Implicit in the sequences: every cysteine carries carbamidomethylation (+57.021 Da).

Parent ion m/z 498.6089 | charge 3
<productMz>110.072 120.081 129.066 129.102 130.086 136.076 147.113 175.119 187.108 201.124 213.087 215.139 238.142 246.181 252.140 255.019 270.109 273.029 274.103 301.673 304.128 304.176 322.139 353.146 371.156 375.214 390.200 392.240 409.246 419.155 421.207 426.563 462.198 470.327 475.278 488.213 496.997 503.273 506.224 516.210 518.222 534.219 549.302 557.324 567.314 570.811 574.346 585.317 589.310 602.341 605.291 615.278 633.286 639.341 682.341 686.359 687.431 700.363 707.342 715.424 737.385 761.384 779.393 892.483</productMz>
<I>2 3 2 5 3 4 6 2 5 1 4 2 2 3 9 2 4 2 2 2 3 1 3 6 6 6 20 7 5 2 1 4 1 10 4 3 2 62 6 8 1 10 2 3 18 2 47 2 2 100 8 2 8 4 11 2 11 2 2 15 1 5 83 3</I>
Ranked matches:
- RFAQVLPDGTYVK - 0.99
Mods: none | Calculated mass: 1492.8038 Da | Bonds covered: 10 of 12 | Source protein: Peroxisomal acyl-coenzyme A oxidase 2 (ACOX2, Q99424) | Protein's organism: Homo sapiens | Neutral mass: 1492.805 Da | Order not shown by the fragments: R1-F2, G9-T10
Fragment ions: y1 147.113, y2 246.181, y3 409.246, y5 567.314, y6 682.341, y7 779.393, y7++ 390.200, y8 892.483, b2 304.176, b3 375.214, b4 503.273, b4++ 252.140, b5 602.341, b5++ 301.673, b6 715.424, y1-H2O 129.102, y1-NH3 130.086, y5-H2O 549.302, y7-H2O 761.384, b5-NH3 585.317, a4 475.278, a5 574.346, a6 687.431, PD internal 213.087, PDG internal 270.109, DGT internal 274.103, GTY-H2O internal 304.128, GTY internal 322.139, PDGT internal 371.156, GTYV internal 421.207, PDGTY internal 534.219, PDGTYV internal 633.286, imm(F) 120.081, imm(Y) 136.076

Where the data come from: Organism: Homo sapiens. The fragments were produced by HCD.